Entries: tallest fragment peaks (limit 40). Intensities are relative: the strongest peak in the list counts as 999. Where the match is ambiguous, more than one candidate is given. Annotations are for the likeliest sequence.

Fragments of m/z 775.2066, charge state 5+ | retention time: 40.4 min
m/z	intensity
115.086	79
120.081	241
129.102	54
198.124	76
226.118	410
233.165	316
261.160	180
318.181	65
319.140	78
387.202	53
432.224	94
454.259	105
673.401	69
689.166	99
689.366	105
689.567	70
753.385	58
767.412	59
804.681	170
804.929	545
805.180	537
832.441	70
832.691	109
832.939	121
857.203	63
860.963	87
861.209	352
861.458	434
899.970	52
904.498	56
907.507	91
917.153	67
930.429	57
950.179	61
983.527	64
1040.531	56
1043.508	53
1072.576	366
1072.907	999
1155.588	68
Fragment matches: y6 (673.401); y8 (907.507); y8++ (454.259); b2 (261.160); b3 (318.181); b4 (432.224); b15-H2O++ (767.412); a2 (233.165); int FGN (319.140); imm. F (120.081)
Leading candidate: IFGNPQPGDVVALKDFKDRFLGSAMFNPHSQIVAR
Confidence: 0.60

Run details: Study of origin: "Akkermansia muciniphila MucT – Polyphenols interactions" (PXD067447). The biological source of the sample is Akkermansia muciniphila ATCC BAA-835. Recorded for this sample: strain: MucT (ATCC BAA-835); material: cells; medium: basal medium; treatment: vehicle control; time: 21 h. Digestion of the proteins employed trypsin. Peptides were fragmented with HCD and the spectra were recorded on Orbitrap Exploris 480.